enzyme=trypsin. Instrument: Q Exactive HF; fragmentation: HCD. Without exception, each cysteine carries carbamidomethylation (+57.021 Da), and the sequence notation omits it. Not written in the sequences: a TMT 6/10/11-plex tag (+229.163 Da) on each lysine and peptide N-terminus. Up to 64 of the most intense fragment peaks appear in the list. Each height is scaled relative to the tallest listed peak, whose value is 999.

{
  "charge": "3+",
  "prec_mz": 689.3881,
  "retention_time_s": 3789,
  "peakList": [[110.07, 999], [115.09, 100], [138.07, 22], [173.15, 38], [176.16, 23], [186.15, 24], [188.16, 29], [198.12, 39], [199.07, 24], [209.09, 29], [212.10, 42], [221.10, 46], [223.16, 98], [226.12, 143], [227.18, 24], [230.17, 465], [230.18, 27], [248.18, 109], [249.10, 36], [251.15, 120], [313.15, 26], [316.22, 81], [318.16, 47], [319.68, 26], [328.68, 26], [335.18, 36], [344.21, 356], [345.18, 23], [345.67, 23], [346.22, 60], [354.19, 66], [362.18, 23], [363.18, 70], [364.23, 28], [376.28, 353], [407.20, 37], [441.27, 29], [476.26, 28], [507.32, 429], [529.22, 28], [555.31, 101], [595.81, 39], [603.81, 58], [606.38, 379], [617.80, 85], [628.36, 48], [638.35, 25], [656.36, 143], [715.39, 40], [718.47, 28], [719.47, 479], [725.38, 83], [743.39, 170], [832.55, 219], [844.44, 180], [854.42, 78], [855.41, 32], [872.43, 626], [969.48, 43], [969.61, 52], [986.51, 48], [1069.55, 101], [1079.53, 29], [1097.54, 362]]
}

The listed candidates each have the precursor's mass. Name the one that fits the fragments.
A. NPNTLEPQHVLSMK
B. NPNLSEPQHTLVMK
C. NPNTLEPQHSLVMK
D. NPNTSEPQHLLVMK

It is D, NPNTSEPQHLLVMK. Per candidate, the matched b and y ions number 6 for A, 8 for B, 8 for C and 15 for D.

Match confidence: 99%
Peak identities: y1 (376.28); y2 (507.32); y3 (606.38); y4 (719.47); y5 (832.55); y6 (969.61); b1 (344.21); b2 (441.27); b3 (555.31); b4 (656.36); b5 (743.39); b6 (872.43); b7 (969.48); b8 (1097.54); b9++ (617.80); b4-H2O (638.35); b5-H2O (725.38); b6-H2O (854.42); b6-NH3 (855.41); b8-H2O (1079.53); a1 (316.22); a4 (628.36); a5 (715.39); a6 (844.44); a8 (1069.55); int PQ-CO (198.12); int PN (212.10); int HL-CO (223.16); int PQ (226.12); int LL (227.18); int HL (251.15); int PNT (313.15); int PQH (363.18); int HLL (364.23); int PQHL (476.26); int PNTSE (529.22); imm H (110.07); whole tag (230.17)